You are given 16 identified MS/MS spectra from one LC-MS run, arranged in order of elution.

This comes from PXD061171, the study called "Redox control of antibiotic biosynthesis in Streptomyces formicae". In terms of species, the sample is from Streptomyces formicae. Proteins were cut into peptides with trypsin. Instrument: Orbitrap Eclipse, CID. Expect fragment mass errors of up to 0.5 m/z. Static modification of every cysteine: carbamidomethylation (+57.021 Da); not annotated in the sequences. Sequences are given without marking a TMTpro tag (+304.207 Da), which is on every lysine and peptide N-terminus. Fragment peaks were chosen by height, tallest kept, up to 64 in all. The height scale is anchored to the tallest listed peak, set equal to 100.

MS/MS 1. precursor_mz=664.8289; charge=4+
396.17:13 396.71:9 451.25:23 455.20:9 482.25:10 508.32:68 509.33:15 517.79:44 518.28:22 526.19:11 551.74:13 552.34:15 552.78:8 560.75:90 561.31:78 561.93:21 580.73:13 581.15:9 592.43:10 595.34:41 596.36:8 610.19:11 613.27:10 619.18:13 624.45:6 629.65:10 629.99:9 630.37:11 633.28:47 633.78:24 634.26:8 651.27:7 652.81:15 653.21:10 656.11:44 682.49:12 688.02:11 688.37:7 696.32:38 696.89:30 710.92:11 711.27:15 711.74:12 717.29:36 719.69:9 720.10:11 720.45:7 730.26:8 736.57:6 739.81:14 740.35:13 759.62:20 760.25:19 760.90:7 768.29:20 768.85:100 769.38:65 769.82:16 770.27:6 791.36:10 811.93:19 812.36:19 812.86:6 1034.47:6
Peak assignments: 451.25 y1 +K, 508.32 y2 +G, 595.34 y3 +S, 560.75 y9 2+, 696.32 y12 2+ +GDV, 739.81 y13 2+ +S, 768.29 y14 2+ +G, 811.93 y15 2+ +S, 592.43 b3 +TDA, 791.36 b6 +AGA, 1034.47 b9 +GDA, 633.28 b12 2+ +SGS, 624.45 b12-H2O 2+, 509.33 y2 iso1, 596.36 y3 iso1
Match: TDAAGAGDASGSGDVPGQGDASGK (high)
PTMs: only the fixed ones
Share of listed intensity explained: 32%
Cleavages seen: 10 of 23
Protein: serine-type D-Ala-D-Ala carboxypeptidase (KY5_3489c, A0A291QAI1)
Protein positions: 195-218

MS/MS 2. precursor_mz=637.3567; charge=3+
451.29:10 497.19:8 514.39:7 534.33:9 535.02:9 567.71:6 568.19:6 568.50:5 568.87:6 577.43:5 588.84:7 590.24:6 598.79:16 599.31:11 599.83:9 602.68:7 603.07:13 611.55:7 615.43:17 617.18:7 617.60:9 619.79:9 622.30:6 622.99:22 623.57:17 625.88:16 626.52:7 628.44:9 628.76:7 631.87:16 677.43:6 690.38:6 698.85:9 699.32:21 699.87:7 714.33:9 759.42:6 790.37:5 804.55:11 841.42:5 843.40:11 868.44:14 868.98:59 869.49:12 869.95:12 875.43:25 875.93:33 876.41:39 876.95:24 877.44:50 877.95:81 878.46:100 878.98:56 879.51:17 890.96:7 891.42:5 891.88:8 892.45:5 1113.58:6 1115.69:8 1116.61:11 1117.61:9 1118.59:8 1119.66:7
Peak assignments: 514.39 y4, 615.43 y5 +T, 714.33 y6 +V, 843.40 y7 +E, 567.71 y10 2+ +PGH, 534.33 b7 2+, 598.79 b8 2+ +E, 699.32 b10 2+ +VT, 868.44 b13 2+ +PIE, 497.19 y4-NH3, 759.42 b4-NH3, 677.43 a3
Match: FRPAPGHEVTPIER (fairly high)
PTMs: only the fixed ones
Share of listed intensity explained: 13%
Cleavages seen: 6 of 13
Protein: Cytochrome P450 (KY5_3474, A0A291QA39)
Protein positions: 414-427

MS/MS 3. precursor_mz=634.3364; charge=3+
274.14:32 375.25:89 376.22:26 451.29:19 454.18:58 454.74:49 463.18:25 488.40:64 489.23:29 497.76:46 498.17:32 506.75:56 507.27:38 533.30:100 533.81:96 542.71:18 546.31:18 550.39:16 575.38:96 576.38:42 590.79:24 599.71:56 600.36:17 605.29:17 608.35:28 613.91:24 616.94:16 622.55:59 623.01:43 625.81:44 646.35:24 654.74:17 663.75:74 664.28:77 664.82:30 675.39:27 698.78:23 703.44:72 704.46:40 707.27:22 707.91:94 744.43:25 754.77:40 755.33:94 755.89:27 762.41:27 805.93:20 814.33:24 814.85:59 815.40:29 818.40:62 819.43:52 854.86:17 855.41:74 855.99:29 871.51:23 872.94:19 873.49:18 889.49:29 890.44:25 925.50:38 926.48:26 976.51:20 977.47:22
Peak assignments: 274.14 y2 +VR, 375.25 y3 +T, 488.40 y4 +L, 575.38 y5 +S, 646.35 y6 +A, 703.44 y7 +G, 818.40 y8 +D, 889.49 y9 +A, 976.51 y10 +S, 613.91 y12 2+ +SY, 546.31 b3 +AGI, 675.39 b4 +E, 762.41 b5 +S, 925.50 b6 +Y, 599.71 b9 2+ +SAD, 664.28 b11 2+ +GA, 814.85 b14 2+ +SLT, 871.51 y9-H2O, 744.43 b5-H2O, 533.30 b8-H2O 2+, 590.79 b9-H2O 2+, 489.23 y4 iso1, 576.38 y5 iso1, 704.46 y7 iso1, 926.48 b6 iso1
Match: AGIESYSADGASLTVR (high)
PTMs: only the fixed ones
Share of listed intensity explained: 44%
Cleavages seen: 12 of 15
Protein: Large membrane protein (KY5_2145, A0A291Q6P5)
Protein positions: 415-430

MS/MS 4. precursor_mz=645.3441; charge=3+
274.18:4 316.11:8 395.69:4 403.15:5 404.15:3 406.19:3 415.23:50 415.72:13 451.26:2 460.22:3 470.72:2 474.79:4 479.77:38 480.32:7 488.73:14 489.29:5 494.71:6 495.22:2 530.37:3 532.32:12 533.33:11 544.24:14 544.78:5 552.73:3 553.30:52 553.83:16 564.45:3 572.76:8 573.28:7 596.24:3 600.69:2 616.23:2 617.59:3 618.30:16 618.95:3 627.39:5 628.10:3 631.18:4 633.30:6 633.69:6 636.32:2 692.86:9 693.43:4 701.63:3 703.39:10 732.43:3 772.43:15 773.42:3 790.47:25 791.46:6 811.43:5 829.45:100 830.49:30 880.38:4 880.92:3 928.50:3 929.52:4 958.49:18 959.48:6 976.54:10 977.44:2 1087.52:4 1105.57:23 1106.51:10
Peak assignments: 274.18 y2 +VR, 403.15 y3 +E, 532.32 y4 +E, 316.11 y5 2+ +V, 732.43 y6 +T, 829.45 y7 +P, 415.23 y7 2+, 958.49 y8 +E, 479.77 y8 2+, 572.76 y9 2+ +W, 616.23 y10 2+ +S, 703.39 b4, 790.47 b5 +S, 976.54 b6 +W, 488.73 b6 2+, 1105.57 b7 +E, 553.30 b7 2+, 811.43 y7-H2O, 772.43 b5-H2O, 544.24 b7-H2O 2+, 773.42 b5-H2O iso1, 791.46 b5 iso1, 830.49 y7 iso1, 959.48 y8 iso1, 977.44 b6 iso1, 1106.51 b7 iso1
Match: VEIGSWEPTVEEVR (high)
PTMs: only the fixed ones
Share of listed intensity explained: 71%
Cleavages seen: 9 of 13
Protein: Glyoxalase-like domain-containing protein (KY5_0062, A0A291Q0C8)
Protein positions: 38-51

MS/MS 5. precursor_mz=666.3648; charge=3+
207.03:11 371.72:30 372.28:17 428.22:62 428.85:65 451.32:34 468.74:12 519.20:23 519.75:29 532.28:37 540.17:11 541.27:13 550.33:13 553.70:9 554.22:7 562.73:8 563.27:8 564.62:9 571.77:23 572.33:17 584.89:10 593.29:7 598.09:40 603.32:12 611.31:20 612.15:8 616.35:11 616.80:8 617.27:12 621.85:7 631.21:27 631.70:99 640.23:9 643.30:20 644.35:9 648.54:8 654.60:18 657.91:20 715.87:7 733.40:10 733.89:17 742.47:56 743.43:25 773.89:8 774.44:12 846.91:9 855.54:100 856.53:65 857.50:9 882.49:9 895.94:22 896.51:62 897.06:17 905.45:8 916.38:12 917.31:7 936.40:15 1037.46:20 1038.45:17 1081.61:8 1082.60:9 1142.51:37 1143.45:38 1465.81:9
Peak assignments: 207.03 y2 +TS, 532.28 y5 +PEV, 603.32 y6 +A, 916.38 y9 +PSE, 1142.51 y11 +PE, 572.33 b3 +IGP, 643.30 b4 +A, 742.47 b5 +V, 371.72 b5 2+, 855.54 b6 +L, 1081.61 b8 +PE, 541.27 b8 2+, 1465.81 b12, 733.89 b12 2+, 846.91 b14 2+ +PE, 895.94 b15 2+ +V, 554.22 b3-H2O, 644.35 b4 iso1, 743.43 b5 iso1, 856.53 b6 iso1, 917.31 y9 iso1
Match: IGPAVLPEPSEAPEVTS (high)
PTMs: only the fixed ones
Share of listed intensity explained: 37%
Cleavages seen: 9 of 16
Protein: NADH-quinone oxidoreductase (KY5_4713, A0A291QDF5)
Protein positions: 821-837

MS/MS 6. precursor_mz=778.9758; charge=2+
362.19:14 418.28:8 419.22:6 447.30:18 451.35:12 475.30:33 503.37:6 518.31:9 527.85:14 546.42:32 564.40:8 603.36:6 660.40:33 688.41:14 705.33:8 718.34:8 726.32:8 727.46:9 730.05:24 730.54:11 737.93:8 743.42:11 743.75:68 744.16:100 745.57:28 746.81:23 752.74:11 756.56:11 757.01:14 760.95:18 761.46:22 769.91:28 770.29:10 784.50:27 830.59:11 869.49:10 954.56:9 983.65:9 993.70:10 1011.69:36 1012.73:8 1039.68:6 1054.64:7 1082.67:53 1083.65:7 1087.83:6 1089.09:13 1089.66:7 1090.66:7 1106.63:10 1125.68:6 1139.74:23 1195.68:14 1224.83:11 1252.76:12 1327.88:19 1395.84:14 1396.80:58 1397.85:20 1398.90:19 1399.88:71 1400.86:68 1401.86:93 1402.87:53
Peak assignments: 503.37 y5, 784.50 y8 +PLA, 954.56 y10 +GL, 1011.69 y11 +G, 1082.67 y12 +A, 1195.68 y13 +I, 362.19 b1 +G, 475.30 b2 +I, 546.42 b3 +A, 603.36 b4 +G, 660.40 b5 +G, 983.65 b8 +LPL, 1054.64 b9 +A, 1125.68 b10 +A, 1224.83 b11 +V, 447.30 a2, 518.31 a3, 745.57 a6, 769.91 parent-H2O 2+, 1012.73 y11 iso1, 1083.65 y12 iso1
Match: GIAGGLPLAAVTGR (high)
PTMs: only the fixed ones
Share of listed intensity explained: 29%
Cleavages seen: 10 of 13

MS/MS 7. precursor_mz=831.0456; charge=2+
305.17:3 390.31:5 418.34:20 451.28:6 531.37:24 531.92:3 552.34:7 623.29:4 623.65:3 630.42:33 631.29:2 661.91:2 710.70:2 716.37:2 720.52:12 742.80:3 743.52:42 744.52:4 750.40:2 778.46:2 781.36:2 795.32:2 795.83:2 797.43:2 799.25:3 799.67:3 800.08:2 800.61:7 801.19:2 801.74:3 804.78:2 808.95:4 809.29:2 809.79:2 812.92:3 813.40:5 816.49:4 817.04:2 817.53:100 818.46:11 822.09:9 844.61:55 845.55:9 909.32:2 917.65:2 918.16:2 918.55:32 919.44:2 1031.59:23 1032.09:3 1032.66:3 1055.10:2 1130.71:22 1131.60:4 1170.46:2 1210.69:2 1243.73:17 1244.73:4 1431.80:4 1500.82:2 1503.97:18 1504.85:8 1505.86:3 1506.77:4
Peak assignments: 451.28 y1 +K, 552.34 y2 +T, 623.29 y3 +A, 720.52 y4 +P, 817.53 y5 +P, 918.55 y6 +T, 1031.59 y7 +L, 1130.71 y8 +V, 1243.73 y9 +I, 418.34 b1 +L, 531.37 b2 +I, 630.42 b3 +V, 743.52 b4 +L, 844.61 b5 +T, 1210.69 b9, 390.31 a1, 822.09 parent-H2O 2+, 631.29 b3 iso1, 744.52 b4 iso1, 818.46 y5 iso1, 845.55 b5 iso1, 919.44 y6 iso1, 1131.60 y8 iso1, 1244.73 y9 iso1
Match: LIVLTPPATK (high)
PTMs: only the fixed ones
Share of listed intensity explained: 78%
Cleavages seen: 9 of 9
Protein: Spore coat protein A (KY5_6301, A0A291QHW4)
Protein positions: 435-444

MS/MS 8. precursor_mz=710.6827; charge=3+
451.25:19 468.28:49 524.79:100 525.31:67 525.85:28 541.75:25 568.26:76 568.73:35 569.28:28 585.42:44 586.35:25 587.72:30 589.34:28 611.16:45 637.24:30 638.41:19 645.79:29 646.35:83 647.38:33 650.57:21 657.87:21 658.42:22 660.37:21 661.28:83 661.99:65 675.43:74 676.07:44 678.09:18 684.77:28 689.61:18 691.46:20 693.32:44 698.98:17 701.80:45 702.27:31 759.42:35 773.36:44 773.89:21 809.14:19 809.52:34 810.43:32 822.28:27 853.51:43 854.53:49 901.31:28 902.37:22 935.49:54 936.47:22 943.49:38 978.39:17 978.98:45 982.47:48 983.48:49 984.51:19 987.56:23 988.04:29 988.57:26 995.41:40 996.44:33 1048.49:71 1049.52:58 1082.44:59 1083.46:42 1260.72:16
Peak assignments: 589.34 y5, 646.35 y6 +G, 995.41 y9 +GEY, 1082.44 y10 +S, 541.75 y10 2+, 822.28 b5, 935.49 b6 +L, 1048.49 b7 +I, 568.26 b8 2+ +S, 661.28 b10 2+ +GE, 645.79 y12-H2O 2+, 978.39 b16 2+ or y9-NH3, 647.38 y6 iso1, 936.47 b6 iso1, 1049.52 b7 iso1, 1083.46 y10 iso1
Match: GVMDDLISGEYGDDIAR (fairly high)
PTMs: only the fixed ones
Share of listed intensity explained: 31%
Cleavages seen: 7 of 16
Protein: DUF4328 domain-containing protein (KY5_4964, A0A291QEF2)
Protein positions: 79-95

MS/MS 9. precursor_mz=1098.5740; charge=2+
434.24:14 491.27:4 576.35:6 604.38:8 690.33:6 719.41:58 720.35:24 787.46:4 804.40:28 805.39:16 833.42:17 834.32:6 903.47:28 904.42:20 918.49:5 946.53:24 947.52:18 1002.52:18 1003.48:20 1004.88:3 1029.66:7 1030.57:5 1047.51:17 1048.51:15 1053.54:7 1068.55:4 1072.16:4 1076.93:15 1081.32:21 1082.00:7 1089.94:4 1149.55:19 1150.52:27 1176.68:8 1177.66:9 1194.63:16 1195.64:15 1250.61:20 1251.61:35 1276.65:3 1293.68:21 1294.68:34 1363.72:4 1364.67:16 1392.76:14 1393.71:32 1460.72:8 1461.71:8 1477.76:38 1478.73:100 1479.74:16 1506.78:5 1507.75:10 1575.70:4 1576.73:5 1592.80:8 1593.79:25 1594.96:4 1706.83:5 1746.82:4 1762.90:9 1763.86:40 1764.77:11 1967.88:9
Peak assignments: 690.33 y5, 804.40 y6 +N, 903.47 y7 +V, 1002.52 y8 +V, 1149.55 y9 +F, 1250.61 y10 +T, 1363.72 y11 +L, 1477.76 y12 +N, 1592.80 y13 +D, 1762.90 y15 +GL, 434.24 b1 +E, 491.27 b2 +G, 604.38 b3 +L, 719.41 b4 +D, 833.42 b5 +N, 946.53 b6 +L, 1047.51 b7 +T, 1194.63 b8 +F, 1293.68 b9 +V, 1392.76 b10 +V, 1506.78 b11 +N, 787.46 y6-NH3, 1460.72 y12-NH3, 1575.70 y13-NH3, 1029.66 b7-H2O, 1176.68 b8-H2O, 1177.66 b8-NH3, 1276.65 b9-NH3, 1763.86 b13-NH3, 576.35 a3, 918.49 a6, 720.35 b4 iso1, 805.39 y6 iso1, 834.32 b5 iso1, 904.42 y7 iso1, 947.52 b6 iso1, 1461.71 y12-NH3 iso1, 1764.77 b13-NH3 iso1
Match: EGLDNLTFVVNCNLQR (high)
PTMs: only the fixed ones
Share of listed intensity explained: 56%
Cleavages seen: 11 of 15

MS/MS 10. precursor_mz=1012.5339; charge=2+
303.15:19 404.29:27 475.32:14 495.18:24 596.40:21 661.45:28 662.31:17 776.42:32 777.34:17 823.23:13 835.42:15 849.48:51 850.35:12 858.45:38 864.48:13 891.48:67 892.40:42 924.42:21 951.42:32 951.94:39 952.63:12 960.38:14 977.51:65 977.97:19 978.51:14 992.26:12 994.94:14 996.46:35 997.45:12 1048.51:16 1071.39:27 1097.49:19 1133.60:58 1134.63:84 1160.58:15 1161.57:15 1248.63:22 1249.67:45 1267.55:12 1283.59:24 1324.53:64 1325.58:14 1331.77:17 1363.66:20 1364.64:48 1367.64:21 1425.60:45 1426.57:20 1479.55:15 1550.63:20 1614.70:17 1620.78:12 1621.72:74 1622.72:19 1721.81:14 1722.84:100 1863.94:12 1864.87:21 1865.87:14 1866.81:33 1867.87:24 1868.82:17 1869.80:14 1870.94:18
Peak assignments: 303.15 y3 +GAR, 864.48 y8, 977.51 y9 +L, 1133.60 y11 +GV, 1248.63 y12 +D, 1363.66 y13 +D, 1620.78 y16 +AAD, 404.29 b1 +V, 475.32 b2 +A, 661.45 b4 +AD, 776.42 b5 +D, 891.48 b6 +D, 1160.58 b9 +GVL, 1721.81 b14, 777.34 b5 iso1, 892.40 b6 iso1
Match: VAADDDGVLGLYLDGAR (high)
PTMs: only the fixed ones
Share of listed intensity explained: 27%
Cleavages seen: 8 of 16
Protein: Radical SAM protein (KY5_7297, A0A291QLJ1)
Protein positions: 108-124

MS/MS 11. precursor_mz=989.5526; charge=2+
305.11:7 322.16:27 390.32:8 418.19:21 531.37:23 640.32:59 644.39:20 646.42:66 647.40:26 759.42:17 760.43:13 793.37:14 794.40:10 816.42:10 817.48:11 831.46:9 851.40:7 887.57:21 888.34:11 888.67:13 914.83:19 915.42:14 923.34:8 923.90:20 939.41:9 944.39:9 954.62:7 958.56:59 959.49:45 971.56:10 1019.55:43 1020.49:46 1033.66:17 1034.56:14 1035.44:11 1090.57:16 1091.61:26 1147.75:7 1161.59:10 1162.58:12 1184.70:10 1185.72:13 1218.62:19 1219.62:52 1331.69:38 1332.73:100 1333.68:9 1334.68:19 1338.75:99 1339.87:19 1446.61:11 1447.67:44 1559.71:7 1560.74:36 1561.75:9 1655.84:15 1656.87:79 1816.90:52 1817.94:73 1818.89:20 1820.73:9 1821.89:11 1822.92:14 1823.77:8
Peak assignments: 322.16 y2 +FR, 793.37 y7, 1019.55 y9 +PE, 1090.57 y10 +A, 1161.59 y11 +A, 1218.62 y12 +G, 1331.69 y13 +L, 1446.61 y14 +D, 1559.71 y15 +L, 418.19 b1 +L, 531.37 b2 +L, 646.42 b3 +D, 759.42 b4 +L, 816.42 b5 +G, 887.57 b6 +A, 958.56 b7 +A, 1184.70 b9 +PE, 1655.84 b14, 305.11 y2-NH3, 390.32 a1, 647.40 b3 iso1, 959.49 b7 iso1
Match: LLDLGAAPEAATLDFR at M+1 (fairly high)
PTMs: only the fixed ones
Share of listed intensity explained: 33%
Cleavages seen: 9 of 15

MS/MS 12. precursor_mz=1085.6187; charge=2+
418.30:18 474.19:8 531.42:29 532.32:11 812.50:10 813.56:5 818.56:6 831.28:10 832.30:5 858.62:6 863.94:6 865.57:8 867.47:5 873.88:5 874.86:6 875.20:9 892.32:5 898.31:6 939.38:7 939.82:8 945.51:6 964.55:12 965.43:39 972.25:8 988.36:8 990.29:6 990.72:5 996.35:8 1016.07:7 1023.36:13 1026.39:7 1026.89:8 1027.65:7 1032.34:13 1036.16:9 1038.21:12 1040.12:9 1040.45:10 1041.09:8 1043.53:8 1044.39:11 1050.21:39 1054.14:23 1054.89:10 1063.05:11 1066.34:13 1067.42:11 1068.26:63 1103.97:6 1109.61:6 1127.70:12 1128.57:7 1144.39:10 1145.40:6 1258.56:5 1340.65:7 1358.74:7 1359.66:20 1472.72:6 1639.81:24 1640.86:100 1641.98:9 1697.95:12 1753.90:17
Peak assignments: 474.19 y4, 831.28 y7 +ELD, 1043.53 y9 +PD, 1144.39 y10 +T, 1358.74 y12 +TI, 1639.81 y15 +PAL, 418.30 b1 +L, 531.42 b2 +L, 812.50 b5 +PAL, 1127.70 b8 +TIT, 1026.39 y9-NH3, 1340.65 y12-H2O, 1109.61 b8-H2O, 532.32 b2 iso1, 813.56 b5 iso1, 832.30 y7 iso1, 1128.57 b8 iso1, 1145.40 y10 iso1
Match: LLPALTITPDELDEGLR (fairly high)
PTMs: only the fixed ones
Share of listed intensity explained: 23%
Cleavages seen: 7 of 16
Protein: Diaminobutyrate--2-oxoglutarate transaminase (KY5_1778, A0A291Q5L6)
Protein positions: 397-413

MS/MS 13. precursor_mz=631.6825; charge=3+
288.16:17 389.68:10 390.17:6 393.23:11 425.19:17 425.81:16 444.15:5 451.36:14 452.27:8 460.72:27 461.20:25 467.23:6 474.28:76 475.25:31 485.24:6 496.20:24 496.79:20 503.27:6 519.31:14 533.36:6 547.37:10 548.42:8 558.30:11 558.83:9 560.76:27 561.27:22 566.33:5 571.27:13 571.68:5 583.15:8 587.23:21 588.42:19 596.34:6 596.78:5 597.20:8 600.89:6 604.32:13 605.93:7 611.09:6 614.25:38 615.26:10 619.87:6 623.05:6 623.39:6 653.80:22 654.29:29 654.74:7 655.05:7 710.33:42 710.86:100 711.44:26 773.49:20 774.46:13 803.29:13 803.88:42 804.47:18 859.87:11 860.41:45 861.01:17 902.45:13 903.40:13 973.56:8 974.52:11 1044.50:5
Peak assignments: 288.16 y2 +IR, 474.28 y3 +W, 587.23 y4 +L, 773.49 y5 +W, 902.45 y6 +E, 973.56 y7 +A, 1044.50 y8 +A, 558.30 y9 2+ +A, 460.72 b7 2+, 496.20 b8 2+ +A, 560.76 b9 2+ +E, 654.29 b10 2+ +W, 710.86 b11 2+ +L, 803.88 b12 2+ +W, 860.41 b13 2+ +I, 475.25 y3 iso1
Match: FPSAAAAAEWLWIR (fairly high)
PTMs: only the fixed ones
Share of listed intensity explained: 46%
Cleavages seen: 9 of 13
Protein: Putative regulatory protein (KY5_1674c, A0A291Q521)
Protein positions: 398-411

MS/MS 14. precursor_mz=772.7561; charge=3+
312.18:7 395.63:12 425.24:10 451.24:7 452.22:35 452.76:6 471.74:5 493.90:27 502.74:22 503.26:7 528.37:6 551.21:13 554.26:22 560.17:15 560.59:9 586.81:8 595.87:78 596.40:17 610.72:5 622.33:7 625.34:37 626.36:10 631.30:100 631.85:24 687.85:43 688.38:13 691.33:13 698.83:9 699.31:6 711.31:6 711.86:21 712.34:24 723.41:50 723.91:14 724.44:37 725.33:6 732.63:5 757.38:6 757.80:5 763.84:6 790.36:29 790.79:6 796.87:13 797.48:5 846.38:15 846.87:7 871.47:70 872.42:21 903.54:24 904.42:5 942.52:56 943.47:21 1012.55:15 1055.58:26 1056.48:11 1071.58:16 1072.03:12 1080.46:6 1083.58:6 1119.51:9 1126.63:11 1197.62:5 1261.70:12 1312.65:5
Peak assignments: 312.18 y2 +HR, 425.24 y3 +L, 554.26 y4 +E, 625.34 y5 +A, 724.44 y6 +V, 871.47 y7 +F, 942.52 y8 +A, 471.74 y8 2+, 1055.58 y9 +L, 528.37 y9 2+, 1126.63 y10 +A, 1197.62 y11 +A, 1312.65 y12 +D, 763.84 y14 2+ +LT, 691.33 b3 +QEE, 790.36 b4 +V, 903.54 b5 +L, 452.22 b5 2+, 502.74 b6 2+ +T, 1119.51 b7 +D, 595.87 b8 2+ +A, 1261.70 b9 +A, 631.30 b9 2+, 687.85 b10 2+ +L, 723.41 b11 2+ +A, 796.87 b12 2+ +F, 846.38 b13 2+ +V, 1071.58 b17 2+, 622.33 b9-H2O 2+, 698.83 y13-NH3 2+ or y13-H2O 2+, 626.36 y5 iso1, 725.33 y6 iso1, 872.42 y7 iso1, 904.42 b5 iso1, 943.47 y8 iso1, 1056.48 y9 iso1
Match: QEEVLTDAALAFVAELHR (high)
PTMs: only the fixed ones
Share of listed intensity explained: 73%
Cleavages seen: 15 of 17

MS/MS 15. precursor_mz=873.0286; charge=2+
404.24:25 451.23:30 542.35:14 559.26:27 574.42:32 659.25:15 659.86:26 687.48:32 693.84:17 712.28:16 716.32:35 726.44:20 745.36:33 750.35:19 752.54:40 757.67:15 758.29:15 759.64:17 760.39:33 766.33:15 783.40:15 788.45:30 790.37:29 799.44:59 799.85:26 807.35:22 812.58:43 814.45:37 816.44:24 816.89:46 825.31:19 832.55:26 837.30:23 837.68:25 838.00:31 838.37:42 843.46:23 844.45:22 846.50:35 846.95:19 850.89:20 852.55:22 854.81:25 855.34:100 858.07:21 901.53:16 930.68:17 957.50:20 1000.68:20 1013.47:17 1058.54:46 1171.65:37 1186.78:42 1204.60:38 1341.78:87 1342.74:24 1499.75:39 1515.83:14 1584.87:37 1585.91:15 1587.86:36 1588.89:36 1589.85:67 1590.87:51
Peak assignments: 559.26 y5, 745.36 y7 +GE, 844.45 y8 +V, 957.50 y9 +L, 1058.54 y10 +T, 1171.65 y11 +L, 1341.78 y13 +GL, 404.24 b1 +V, 574.42 b3 +GL, 687.48 b4 +L, 788.45 b5 +T, 901.53 b6 +L, 1000.68 b7 +V, 1186.78 b9 +GE, 1499.75 b12 +AIE, 542.35 y5-NH3, 1342.74 y13 iso1
Match: VGLLTLVGEAIEAR (high)
PTMs: only the fixed ones
Share of listed intensity explained: 28%
Cleavages seen: 8 of 13
Protein: Uncharacterized protein (KY5_6469c, A0A291QIX7)
Protein positions: 151-164

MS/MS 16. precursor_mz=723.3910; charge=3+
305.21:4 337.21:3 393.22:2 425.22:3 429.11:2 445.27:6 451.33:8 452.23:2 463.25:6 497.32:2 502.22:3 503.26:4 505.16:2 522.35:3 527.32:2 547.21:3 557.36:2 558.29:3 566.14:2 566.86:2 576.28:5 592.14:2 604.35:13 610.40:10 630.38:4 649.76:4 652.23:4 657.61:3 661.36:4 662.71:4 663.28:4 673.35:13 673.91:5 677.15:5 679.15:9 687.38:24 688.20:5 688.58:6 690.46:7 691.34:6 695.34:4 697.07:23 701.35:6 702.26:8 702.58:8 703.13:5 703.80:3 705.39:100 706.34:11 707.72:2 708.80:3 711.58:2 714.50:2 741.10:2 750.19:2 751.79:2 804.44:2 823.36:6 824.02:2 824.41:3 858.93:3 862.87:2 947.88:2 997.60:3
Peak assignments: 823.36 y7, 604.35 b3 +GEI, 705.39 b4 +T, 804.44 b5 +V, 673.35 b10 2+, 687.38 b4-H2O, 463.25 a2, 688.20 b4-H2O iso1, 706.34 b4 iso1
Match: GEITVQAENVTDYGIVR (fairly high)
PTMs: only the fixed ones
Share of listed intensity explained: 44%
Cleavages seen: 4 of 16
Protein: Glutamate--tRNA ligase (gltX, A0A291QH24)
Protein positions: 174-190